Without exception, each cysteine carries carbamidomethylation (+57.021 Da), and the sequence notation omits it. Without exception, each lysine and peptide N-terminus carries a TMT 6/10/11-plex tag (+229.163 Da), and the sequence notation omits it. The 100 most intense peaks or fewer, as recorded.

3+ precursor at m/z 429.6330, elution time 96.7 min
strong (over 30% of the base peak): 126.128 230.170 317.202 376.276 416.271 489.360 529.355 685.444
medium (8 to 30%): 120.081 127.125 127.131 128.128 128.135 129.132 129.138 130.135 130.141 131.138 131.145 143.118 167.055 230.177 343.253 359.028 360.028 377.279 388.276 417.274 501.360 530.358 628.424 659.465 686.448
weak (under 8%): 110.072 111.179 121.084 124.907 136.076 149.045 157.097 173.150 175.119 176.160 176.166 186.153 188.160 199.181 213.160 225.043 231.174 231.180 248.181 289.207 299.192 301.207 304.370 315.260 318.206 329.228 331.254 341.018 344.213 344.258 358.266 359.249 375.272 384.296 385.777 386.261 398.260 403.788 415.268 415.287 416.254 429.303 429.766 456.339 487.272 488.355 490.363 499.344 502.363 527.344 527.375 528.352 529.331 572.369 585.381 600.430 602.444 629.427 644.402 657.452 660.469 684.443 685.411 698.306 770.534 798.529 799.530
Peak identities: y1 at 376.276, b2 at 416.271, b3 at 529.355, y2 at 489.360, cleaved tag at 230.170, b5 at 685.444, tag reporter at 126.128, b1 at 317.202, tag reporter at 129.132, tag reporter at 131.145, tag reporter at 130.135, tag reporter at 129.138, tag reporter at 128.135, tag reporter at 127.131, a2 at 388.276, tag reporter at 127.125, tag reporter at 131.138, b4 at 628.424, tag reporter at 130.141, y4 at 659.465, a3 at 501.360, tag reporter at 128.128, y1 M+1 at 377.279, b2 M+1 at 417.274, b3 M+1 at 530.358, b5 M+1 at 686.448, y2 M+1 at 490.363, b2-H2O at 398.260, a1 at 289.207, y3 at 602.444, a6 at 770.534, b4 M+1 at 629.427, a3 M+1 at 502.363, cleaved tag M+1 at 231.174, y1-NH3 at 359.249, a4 at 600.430, b1 M+1 at 318.206, y4 M+1 at 660.469, b6 M+1 at 799.530, b6 at 798.529, internal-VI at 213.160, internal-VG at 157.097, a5 at 657.452, y1-H2O at 358.266
Top candidate: SVIVGLIK (confident)
Calculated mass: 1285.8739 Da | Mass error: +2.5 ppm | Protein match: Ubiquitin-conjugating enzyme E2 variant 3 (UEVLD, Q8IX04) | Residues: 122-129 | Residues the ladder does not order: none

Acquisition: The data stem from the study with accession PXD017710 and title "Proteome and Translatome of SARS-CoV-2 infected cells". The sample was taken from Homo sapiens. Experimental condition: run type: fraction series; material: cells; fraction: 8. The proteins underwent trypsin digestion. Instrument: Q Exactive HF (fragmentation by HCD).